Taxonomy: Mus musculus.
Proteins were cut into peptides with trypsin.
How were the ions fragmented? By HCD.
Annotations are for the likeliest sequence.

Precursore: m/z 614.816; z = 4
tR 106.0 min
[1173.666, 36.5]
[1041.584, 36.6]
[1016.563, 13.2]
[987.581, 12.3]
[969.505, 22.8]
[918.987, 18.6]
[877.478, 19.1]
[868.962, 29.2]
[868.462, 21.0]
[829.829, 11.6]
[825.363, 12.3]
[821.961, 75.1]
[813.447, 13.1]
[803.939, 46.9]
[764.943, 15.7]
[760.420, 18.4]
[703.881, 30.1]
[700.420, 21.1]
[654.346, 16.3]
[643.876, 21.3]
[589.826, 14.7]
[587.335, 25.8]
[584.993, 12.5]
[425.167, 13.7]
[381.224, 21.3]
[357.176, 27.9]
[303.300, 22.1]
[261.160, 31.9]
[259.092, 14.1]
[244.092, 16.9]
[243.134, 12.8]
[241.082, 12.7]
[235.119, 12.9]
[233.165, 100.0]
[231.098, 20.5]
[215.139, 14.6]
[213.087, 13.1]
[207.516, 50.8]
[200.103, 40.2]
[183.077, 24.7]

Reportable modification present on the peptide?
No.

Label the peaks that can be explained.
381.224 -> y3 +PHK, 1041.584 -> y9, 589.826 -> y10^2 +H, 654.346 -> y11^2 +E, 703.881 -> y12^2 +V, 760.420 -> y13^2 +L, 803.939 -> y14^2 +S, 868.462 -> y15^2 +E, 918.987 -> y16^2 +T, 969.505 -> y17^2 +T, 261.160 -> b2 +FL, 813.447 -> y7-H2O, 233.165 -> a2, 868.962 -> y15^2+i

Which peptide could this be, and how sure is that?
FLEETTESLVEHPIHAELPHK [secure]